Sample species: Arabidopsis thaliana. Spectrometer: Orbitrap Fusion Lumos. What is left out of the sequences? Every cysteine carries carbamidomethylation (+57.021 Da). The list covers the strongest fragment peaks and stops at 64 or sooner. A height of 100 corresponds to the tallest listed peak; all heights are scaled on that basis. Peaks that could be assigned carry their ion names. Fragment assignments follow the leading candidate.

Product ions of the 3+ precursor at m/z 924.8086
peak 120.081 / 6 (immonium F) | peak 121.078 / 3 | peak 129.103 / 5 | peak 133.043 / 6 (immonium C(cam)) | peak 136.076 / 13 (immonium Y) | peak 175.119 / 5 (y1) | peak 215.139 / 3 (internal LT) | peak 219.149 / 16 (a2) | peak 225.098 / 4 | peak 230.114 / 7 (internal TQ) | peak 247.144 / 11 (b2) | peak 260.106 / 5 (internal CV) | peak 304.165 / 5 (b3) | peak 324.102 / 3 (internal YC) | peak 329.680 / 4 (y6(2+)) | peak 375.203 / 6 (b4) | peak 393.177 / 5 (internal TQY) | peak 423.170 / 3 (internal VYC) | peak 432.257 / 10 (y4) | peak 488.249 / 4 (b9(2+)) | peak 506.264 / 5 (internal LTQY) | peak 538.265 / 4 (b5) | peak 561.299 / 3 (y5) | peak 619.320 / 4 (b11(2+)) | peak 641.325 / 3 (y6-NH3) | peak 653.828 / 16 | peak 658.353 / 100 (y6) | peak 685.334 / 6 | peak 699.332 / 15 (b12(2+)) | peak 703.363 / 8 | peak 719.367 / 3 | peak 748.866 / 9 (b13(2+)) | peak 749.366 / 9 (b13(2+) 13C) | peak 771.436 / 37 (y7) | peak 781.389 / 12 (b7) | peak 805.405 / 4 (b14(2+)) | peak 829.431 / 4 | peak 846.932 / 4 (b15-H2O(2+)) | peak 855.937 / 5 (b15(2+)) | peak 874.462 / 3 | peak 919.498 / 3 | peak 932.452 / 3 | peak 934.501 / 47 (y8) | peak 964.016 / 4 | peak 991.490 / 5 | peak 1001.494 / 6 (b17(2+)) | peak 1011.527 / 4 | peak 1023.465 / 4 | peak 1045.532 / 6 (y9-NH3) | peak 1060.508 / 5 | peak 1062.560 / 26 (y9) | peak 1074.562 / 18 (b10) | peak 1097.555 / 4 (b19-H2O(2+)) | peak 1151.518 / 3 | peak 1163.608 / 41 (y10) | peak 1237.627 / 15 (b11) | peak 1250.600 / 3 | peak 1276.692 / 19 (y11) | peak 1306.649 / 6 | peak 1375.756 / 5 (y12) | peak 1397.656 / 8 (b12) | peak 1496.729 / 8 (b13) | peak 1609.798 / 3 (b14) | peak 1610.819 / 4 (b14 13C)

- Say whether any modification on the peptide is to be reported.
  No.

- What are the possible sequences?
  FVGAYKDPPVYCVLTQYLPEGSLR
How sure: firm, 99%

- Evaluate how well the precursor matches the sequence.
  Theory gives m/z 924.8070; the error is then +1.7 ppm.

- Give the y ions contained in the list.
  y1, y4, y5, y6, y7, y8, y9, y10, y11 and y12.